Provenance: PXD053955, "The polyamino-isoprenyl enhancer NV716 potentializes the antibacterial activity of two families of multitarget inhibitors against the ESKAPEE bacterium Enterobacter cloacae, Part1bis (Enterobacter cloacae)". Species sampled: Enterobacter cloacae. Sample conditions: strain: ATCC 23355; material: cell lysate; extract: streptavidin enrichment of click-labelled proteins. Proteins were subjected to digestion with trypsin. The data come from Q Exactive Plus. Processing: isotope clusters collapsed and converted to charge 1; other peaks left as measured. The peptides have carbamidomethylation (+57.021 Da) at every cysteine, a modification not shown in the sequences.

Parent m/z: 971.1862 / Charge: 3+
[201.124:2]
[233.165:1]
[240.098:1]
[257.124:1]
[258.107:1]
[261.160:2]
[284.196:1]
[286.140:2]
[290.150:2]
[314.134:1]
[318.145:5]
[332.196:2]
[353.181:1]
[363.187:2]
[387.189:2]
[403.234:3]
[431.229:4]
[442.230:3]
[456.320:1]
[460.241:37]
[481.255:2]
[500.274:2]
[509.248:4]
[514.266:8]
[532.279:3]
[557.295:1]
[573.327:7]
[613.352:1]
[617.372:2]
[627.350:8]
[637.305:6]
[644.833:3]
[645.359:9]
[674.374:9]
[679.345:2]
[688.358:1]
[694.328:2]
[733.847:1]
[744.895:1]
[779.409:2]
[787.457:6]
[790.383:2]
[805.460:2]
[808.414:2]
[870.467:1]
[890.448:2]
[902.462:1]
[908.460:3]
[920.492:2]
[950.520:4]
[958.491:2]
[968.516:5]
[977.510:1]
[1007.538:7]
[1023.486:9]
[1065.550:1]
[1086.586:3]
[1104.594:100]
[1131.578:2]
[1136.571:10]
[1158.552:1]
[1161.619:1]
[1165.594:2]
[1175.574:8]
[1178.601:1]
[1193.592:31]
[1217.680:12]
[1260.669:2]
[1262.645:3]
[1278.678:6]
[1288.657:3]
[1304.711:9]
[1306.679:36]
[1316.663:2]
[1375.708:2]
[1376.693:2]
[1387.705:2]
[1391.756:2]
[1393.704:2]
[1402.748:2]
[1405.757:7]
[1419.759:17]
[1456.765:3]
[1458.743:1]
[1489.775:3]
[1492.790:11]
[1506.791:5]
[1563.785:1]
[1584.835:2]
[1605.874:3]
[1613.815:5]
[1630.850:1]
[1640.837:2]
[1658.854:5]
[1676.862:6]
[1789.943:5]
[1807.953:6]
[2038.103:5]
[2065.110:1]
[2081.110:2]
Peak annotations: 363.187 [y3 +SEK], 460.241 [y4 +P], 573.327 [y5 +L], 674.374 [y6 +T], 787.457 [y7 +L], 950.520 [y8 +Y], 1007.538 [y9 +G], 1104.594 [y10 +P], 1217.680 [y11 +L], 1304.711 [y12 +S], 1405.757 [y13 +T], 1492.790 [y14 +S], 1605.874 [y15 +L], 509.248 [b5], 637.305 [b6 +Q], 694.328 [b7 +G], 908.460 [b9 +LT], 1023.486 [b10 +D], 1136.571 [b11 +L], 1193.592 [b12 +G], 1306.679 [b13 +L], 1419.759 [b14 +L], 1506.791 [b15 +S], 1807.953 [b18 +TSL], 442.230 [y4-H2O], 1086.586 [y10-H2O], 790.383 [b8-NH3], 890.448 [b9-H2O], 1175.574 [b12-H2O], 1288.657 [b13-H2O], 644.833 [b13-H2O^2], 1489.775 [b15-NH3], 744.895 [b15-H2O^2], 1676.862 [b17-H2O], 1789.943 [b18-H2O], 481.255 [a5], 1165.594 [a12], 1278.678 [a13], 201.124 [int. LS], 284.196 [int. LGL], 286.140 [int. DLG], 314.134 [int. PSE], 318.145 [int. PGY], 387.189 [int. GLTD], 431.229 [int. LPGY], 532.279 [int. PGYLT], 645.359 [int. PGYLTL]
Sequence: GHSNIQGLTDLGLLSTSLPGYLTLPSEK
Assignment confidence: 99%
Competing matches: none close
Modified residues: none
Elemental formula: C129H211N33O43
Theoretical neutral mass: 2910.5339 Da
Intensity explained: 78%
Backbone bonds with an ion: 20 of 27
Observed mass: 2910.537 Da
Order not fixed by the main ion series: G1-I5, L8-T9, S26-K28